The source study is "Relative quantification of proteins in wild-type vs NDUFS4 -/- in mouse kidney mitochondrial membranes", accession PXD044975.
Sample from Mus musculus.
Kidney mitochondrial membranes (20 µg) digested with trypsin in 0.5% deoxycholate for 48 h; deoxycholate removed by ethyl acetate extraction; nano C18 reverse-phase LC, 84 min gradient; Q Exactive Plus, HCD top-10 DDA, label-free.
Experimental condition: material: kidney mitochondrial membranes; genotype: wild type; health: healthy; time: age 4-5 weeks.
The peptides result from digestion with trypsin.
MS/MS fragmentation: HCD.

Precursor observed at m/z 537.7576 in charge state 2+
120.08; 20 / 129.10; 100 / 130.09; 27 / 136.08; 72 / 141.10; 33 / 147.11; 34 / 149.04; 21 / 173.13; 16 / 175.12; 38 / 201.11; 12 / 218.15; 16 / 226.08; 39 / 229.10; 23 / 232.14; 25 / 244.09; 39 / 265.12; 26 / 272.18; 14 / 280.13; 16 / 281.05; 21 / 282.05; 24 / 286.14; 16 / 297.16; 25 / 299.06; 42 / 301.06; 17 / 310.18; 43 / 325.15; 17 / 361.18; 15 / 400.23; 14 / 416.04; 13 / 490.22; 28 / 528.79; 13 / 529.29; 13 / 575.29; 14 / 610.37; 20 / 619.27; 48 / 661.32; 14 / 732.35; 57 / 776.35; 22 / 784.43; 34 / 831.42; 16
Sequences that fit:
#1 ENVLEEEGR (0.99)
Theoretical neutral mass: 1073.4989 Da
Precursor error: +1.6 ppm
Protein: PDZK1-interacting protein 1 (Pdzk1ip1, Q9CQH0)
Position in protein: 100-108
Protein's organism: Mus musculus
Precursor neutral mass: 1073.501 Da
Specificity: one end was not made by the enzyme
Order not fixed by the main ion series: E1-N2
Assigned peaks: 175.12 y1, 232.14 y2, 361.18 y3, 490.22 y4, 619.27 y5, 732.35 y6, 831.42 y7, 244.09 b2, 226.08 b2-H2O, 325.15 b3-H2O